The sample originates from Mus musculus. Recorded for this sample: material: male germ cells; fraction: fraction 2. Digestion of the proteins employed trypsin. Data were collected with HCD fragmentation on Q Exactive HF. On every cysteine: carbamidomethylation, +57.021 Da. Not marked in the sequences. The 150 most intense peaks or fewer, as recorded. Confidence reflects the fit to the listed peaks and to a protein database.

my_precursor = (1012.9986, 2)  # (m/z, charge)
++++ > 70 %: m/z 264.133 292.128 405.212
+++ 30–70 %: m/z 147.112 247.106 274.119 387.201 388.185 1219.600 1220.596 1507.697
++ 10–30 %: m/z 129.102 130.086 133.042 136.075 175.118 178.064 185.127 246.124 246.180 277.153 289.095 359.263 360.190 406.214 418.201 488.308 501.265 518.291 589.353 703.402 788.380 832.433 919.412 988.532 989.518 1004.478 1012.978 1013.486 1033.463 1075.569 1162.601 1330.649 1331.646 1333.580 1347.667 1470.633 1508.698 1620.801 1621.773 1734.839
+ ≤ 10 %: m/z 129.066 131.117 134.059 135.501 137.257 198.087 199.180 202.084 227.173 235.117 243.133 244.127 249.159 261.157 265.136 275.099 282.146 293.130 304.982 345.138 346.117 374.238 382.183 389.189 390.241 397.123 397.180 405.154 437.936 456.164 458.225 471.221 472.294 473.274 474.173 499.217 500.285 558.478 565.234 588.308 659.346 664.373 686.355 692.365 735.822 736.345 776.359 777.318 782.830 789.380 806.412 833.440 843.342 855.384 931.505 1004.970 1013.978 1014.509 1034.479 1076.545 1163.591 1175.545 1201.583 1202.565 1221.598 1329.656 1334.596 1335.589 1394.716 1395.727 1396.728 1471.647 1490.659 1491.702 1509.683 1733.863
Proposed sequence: QYLLCQGSSGVENTELVK (confident)
Modifications: only the fixed ones
Chemical formula: C86H141N23O31S
Calculated mass: 2023.9885 Da
Precursor mass error: -2.9 ppm
Bonds covered: 16 of 17
Source protein: DNA-directed RNA polymerase III subunit RPC5 (Polr3e, Q9CZT4)
Species: Mus musculus
Measured neutral mass: 2023.983 Da
Fragment ions:
405.212  b3
292.128  b2
264.133  a2
1219.600  y12
388.185  b3-NH3
1507.697  y14
387.201  b3-H2O
274.119  b2-H2O
147.112  y1
1220.596  y12 isotope
1620.801  y15
289.095  int(CQ)
129.102  y1-H2O
1162.601  y11
703.402  y6
832.433  y7
988.532  y9
1075.569  y10
246.180  y2
1330.649  y13-NH3
501.265  b4-NH3
136.075  Imm-Y
359.263  y3
130.086  y1-NH3
1004.478  precursor-NH3++
1347.667  y13
277.153  int(YL)
406.214  b3 isotope
133.042  Imm-C(cam)
518.291  b4
788.380  b6-H2O
589.353  y5
488.308  y4
1331.646  y13-NH3 isotope
275.099  b2-NH3
500.285  b4-H2O
1733.863  y16
293.130  b2 isotope
833.440  y7 isotope
243.133  int(EL)
199.180  int(LL-CO)
265.136  a2 isotope
346.117  int(CQG)
1490.659  y14-NH3
1221.598  y12 2nd isotope
1329.656  y13-H2O
227.173  int(LL)
1175.545  b11-H2O
931.505  y8
789.380  b6-H2O isotope
458.225  int(NTEL)
389.189  b3-NH3 isotope
249.159  int(YL-CO)
345.138  int(ENT)
244.127  int(SGV)
Another precursor seems to contribute: LALEQHNWNMEAAVQDR, 2+, precursor 1012.98. Ions: y1 175.118, b2 185.127, y3 418.201, y5 588.308, y6 659.346, b6 692.365, b7 806.412, y9 1033.463, b13 1508.698